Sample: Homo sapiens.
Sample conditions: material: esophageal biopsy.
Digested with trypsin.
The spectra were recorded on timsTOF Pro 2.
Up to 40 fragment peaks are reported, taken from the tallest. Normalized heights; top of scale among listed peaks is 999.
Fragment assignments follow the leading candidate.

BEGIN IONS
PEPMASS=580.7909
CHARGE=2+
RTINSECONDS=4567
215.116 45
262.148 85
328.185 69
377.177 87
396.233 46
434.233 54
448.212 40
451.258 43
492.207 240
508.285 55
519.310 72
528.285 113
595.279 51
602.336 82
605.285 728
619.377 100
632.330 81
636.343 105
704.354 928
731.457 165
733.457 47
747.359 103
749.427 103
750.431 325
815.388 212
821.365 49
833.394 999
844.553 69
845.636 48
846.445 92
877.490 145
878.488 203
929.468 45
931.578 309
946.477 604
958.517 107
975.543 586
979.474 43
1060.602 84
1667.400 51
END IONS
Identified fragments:
  262.15 y2
  377.18 y3
  492.21 y4
  605.29 y5
  704.35 y6
  833.39 y7
  946.48 y8
  328.19 b3
  815.39 y7-18
Putative peptide: DVLEVLDDSR
ID confidence: 0.99
Next best: none found
Mods: none; Monoisotopic mass: 1159.5721 Da; Precursor error: -4.2 ppm; Backbone bonds with an ion: 7 of 9; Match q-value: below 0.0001; Organism: Homo sapiens; Neutral mass: 1159.567 Da; Order taken from the database: D1-V2, S9-R10
Another precursor seems to contribute: AIPQLQGYLR/2 at m/z 579.83, with y4 508.29, y5 636.34, y6 749.43, y7 877.49